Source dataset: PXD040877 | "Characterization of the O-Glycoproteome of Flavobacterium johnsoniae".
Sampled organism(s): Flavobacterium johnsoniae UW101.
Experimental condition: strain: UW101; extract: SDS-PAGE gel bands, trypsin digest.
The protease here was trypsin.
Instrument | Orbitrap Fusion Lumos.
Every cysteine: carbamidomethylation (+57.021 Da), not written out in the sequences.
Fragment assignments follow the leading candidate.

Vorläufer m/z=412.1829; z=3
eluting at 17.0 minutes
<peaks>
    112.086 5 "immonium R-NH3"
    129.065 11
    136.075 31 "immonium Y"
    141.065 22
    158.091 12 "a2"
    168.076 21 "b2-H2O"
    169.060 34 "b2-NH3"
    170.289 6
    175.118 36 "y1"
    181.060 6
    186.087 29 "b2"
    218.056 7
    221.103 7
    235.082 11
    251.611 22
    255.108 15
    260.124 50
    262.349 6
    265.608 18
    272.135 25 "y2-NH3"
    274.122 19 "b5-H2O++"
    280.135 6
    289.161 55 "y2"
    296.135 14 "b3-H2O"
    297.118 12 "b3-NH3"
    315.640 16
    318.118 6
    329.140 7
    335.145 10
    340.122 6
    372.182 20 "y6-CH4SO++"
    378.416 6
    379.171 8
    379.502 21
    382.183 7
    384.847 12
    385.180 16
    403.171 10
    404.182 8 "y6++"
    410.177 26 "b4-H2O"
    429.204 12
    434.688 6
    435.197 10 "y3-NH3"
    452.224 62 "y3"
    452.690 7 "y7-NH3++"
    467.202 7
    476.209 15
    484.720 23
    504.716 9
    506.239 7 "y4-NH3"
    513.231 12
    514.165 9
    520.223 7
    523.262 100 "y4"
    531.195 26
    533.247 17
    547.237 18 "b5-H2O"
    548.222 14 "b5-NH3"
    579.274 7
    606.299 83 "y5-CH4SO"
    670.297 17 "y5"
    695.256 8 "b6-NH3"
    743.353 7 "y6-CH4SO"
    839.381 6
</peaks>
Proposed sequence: QGQNHM(ox)AYNR [99%]
PTMs: oxidation on M6
Calculated mass: 1233.5309 Da
Protein: 4Fe-4S ferredoxin, iron-sulfur binding domain protein (Fjoh_1635, A5FJF2)
Taxon: Flavobacterium johnsoniae
Order taken from the database: Q1-G2, Q3-N4